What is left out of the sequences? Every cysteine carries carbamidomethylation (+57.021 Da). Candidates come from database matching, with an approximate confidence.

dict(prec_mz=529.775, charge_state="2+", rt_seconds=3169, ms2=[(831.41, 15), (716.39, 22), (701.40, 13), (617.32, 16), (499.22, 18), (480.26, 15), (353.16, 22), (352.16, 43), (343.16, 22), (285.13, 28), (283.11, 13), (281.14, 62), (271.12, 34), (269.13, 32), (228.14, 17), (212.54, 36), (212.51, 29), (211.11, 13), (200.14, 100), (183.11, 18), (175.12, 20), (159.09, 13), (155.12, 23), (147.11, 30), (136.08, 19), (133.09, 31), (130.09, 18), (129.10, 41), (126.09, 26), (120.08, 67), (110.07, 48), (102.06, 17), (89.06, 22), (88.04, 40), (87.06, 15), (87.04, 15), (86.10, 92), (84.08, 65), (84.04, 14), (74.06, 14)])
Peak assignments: [(147.11, "y1 +K"), (480.26, "y3 +FW"), (617.32, "y4 +H"), (716.39, "y5 +V"), (831.41, "y6 +D"), (228.14, "b2 +NL"), (343.16, "b3 +D"), (129.10, "y1-H2O"), (130.09, "y1-NH3"), (211.11, "b2-NH3"), (87.06, "a1"), (200.14, "a2"), (352.16, "DVH internal"), (84.08, "imm K-NH3"), (86.10, "imm L/I"), (88.04, "imm D"), (110.07, "imm H"), (120.08, "imm F"), (159.09, "imm W")]
Top hit: NLDVHFWK
ID confidence: 0.99
Alternative assignments: none
Elemental formula: C51H71N13O12 | Monoisotopic mass: 1057.5345 Da | Backbone bonds with an ion: 5 of 7 | From protein: Hormone-sensitive lipase (LIPE, Q05469) | Observed mass: 1057.535 Da | Peptide ends: one end was not made by the enzyme | Residues the ladder does not order: N1-L2, F6-W7

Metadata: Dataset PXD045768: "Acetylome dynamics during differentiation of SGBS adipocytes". This one is from Homo sapiens. The sample: strain: SGBS; material: differentiating adipocytes (cells); treatment: adipogenic differentiation; extract: acetyl-lysine immunoaffinity enriched peptides. Digest: trypsin. Instrument: Q Exactive HF.